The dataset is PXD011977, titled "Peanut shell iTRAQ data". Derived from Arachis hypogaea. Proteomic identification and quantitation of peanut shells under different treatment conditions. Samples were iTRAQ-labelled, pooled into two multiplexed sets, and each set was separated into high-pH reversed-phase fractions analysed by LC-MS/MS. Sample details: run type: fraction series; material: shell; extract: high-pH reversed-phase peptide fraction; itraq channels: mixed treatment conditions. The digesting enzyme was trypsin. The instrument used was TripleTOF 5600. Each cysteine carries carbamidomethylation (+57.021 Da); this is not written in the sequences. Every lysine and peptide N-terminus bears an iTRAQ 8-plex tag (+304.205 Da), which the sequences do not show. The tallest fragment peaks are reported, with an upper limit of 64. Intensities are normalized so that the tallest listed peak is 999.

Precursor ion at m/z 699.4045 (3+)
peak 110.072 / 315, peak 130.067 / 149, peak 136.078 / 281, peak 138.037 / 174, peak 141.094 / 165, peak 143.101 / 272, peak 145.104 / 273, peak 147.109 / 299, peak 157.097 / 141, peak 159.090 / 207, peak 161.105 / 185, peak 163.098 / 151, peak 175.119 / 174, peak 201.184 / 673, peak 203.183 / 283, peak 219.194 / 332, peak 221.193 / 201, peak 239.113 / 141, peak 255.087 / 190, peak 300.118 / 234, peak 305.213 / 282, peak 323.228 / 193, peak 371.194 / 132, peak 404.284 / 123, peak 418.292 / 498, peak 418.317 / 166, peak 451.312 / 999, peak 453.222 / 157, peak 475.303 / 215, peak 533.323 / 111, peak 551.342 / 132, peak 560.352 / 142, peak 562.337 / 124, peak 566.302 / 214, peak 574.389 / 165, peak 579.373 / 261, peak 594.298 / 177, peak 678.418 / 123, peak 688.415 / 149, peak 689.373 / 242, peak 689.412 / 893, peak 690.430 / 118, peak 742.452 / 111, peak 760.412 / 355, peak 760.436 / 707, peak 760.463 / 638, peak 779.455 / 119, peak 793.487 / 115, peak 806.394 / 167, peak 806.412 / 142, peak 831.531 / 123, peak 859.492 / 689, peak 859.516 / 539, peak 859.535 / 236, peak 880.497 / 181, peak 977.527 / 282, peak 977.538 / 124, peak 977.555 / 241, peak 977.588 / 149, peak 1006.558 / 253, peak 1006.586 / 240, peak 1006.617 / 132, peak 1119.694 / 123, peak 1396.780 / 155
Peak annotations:
- 451.312: y1 +K
- 579.373: y2 +Q
- 793.487: y4 +DV
- 880.497: y5 +S
- 977.555: y6 +P
- 418.292: b1 +I
- 574.389: b3 +GV
- 689.412: b4 +D
- 760.463: b5 +A
- 859.516: b6 +V
- 1006.586: b7 +F
- 1119.694: b8 +L
- 742.452: b5-H2O
- 300.118: int(PSD)
- 305.213: tag ion
Matches:
* IGVDAVFLPSDVQK (prob. 0.99)
Chemical formula: C82[13C]14H158N22[15N]2O27 | Error: -10.6 ppm | Cleavages seen: 11 of 13